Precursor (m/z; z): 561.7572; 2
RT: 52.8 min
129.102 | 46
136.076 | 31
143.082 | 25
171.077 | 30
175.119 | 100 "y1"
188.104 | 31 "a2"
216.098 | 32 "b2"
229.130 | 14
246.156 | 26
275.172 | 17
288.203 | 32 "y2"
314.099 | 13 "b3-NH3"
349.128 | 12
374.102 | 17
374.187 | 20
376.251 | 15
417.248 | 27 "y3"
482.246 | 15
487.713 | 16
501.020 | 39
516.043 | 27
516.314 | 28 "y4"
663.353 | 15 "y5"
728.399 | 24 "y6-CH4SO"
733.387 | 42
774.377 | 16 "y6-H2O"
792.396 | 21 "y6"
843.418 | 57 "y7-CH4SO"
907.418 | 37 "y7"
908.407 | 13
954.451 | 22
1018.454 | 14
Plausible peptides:
- NTDEM(+15.99)VELR: very high, 99%
PTMs: oxidation on M5
Precursor mass error: -2.2 ppm
Matched intensity: 50%
From protein: Heterogeneous nuclear ribonucleoprotein K (HNRNPK, P61978)
Measured neutral mass: 1121.500 Da
Residues the ladder does not order: N1-T2

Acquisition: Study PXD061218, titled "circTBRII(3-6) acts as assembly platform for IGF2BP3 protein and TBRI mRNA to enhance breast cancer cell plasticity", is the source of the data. Organism: Homo sapiens. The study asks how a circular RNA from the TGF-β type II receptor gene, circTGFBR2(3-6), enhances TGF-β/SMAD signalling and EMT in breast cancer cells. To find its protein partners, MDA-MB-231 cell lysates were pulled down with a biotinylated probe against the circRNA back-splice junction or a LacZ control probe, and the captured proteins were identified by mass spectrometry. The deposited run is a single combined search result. The sample: strain: MDA-MB-231; material: cell lysate; extract: RNA pull-down with biotinylated antisense probe, on-bead tryptic digest. The proteins had been digested by trypsin. Fragmentation: HCD; instrument: Orbitrap Exploris 480.